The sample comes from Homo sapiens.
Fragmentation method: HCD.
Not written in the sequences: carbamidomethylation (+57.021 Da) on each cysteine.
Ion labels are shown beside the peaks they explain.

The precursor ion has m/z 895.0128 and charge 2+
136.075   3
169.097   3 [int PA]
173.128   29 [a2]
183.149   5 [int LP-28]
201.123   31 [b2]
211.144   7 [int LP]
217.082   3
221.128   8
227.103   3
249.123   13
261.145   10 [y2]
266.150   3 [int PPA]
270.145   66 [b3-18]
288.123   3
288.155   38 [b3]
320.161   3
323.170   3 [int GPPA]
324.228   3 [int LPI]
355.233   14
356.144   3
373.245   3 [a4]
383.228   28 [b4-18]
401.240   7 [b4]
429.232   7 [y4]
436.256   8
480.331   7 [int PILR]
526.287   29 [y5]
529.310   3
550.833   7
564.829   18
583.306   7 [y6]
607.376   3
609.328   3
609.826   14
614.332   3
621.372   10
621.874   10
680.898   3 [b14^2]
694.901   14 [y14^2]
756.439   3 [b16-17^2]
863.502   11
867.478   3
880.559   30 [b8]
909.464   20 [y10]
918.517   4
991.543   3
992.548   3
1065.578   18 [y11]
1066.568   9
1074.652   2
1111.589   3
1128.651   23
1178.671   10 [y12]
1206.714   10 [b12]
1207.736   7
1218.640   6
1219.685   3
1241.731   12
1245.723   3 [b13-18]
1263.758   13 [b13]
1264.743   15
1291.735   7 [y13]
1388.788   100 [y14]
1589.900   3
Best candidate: SLSLPILRPAGTGPPALE - 99%
Modified residues: none
Molecular formula: C81H137N21O24
Explained intensity: 68%
Cleavages seen: 11 of 17
Protein: Pleckstrin homology domain-containing family G member 5 (PLEKHG5, O94827)
Position in protein: 166-183
Measured neutral mass: 1788.011 Da